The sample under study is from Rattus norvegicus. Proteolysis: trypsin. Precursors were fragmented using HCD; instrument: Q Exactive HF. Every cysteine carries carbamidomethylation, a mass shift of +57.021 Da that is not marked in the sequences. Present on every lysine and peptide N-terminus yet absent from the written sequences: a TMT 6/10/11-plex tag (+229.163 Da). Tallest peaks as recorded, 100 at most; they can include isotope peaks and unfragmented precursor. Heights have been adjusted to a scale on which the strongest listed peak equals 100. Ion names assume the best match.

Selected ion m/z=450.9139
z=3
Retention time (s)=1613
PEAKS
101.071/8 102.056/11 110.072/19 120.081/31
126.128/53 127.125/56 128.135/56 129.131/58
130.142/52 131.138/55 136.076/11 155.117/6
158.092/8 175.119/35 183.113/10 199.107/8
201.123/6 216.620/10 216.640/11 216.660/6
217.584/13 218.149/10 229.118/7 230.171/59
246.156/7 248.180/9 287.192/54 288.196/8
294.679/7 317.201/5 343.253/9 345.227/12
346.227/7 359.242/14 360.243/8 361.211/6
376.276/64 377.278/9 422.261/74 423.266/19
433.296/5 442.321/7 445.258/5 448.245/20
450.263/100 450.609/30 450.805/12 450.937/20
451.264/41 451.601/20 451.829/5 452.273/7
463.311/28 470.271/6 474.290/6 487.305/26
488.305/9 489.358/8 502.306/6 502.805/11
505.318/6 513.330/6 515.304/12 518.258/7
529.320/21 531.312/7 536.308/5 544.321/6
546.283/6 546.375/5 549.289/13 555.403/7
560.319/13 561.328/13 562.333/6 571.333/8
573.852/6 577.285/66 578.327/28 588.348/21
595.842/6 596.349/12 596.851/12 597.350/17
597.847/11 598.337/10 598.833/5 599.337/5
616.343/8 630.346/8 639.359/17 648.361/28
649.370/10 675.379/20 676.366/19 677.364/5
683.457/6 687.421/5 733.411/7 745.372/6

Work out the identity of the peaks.
175.119 [y1], 246.156 [y2], 359.242 [y3], 487.305 [y4], 588.348 [y5], 294.679 [y5²⁺], 675.379 [y6], 317.201 [b1], 448.245 [b2], 577.285 [b3], 676.366 [b4], 158.092 [y1-NH3], 470.271 [y4-NH3], 745.372 [b5-H2O], 549.289 [a3], 648.361 [a4], 101.071 [Imm-Q], 102.056 [Imm-E], 230.171 [whole tag], 126.128 [reporter], 127.125 [reporter], 128.135 [reporter], 129.131 [reporter], 130.142 [reporter], 131.138 [reporter], 488.305 [y4 isotope], 649.370 [a4 isotope], 677.364 [b4 isotope]

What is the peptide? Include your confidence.
SMEVSTQLAR (secure)

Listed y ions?
y1, y2, y3, y4, y5 and y6.

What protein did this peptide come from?
Structural maintenance of chromosomes protein 3 (Smc3, P97690), residues 635 to 644; number of other genes with the same peptide: 1.

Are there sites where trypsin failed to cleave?
No site was missed.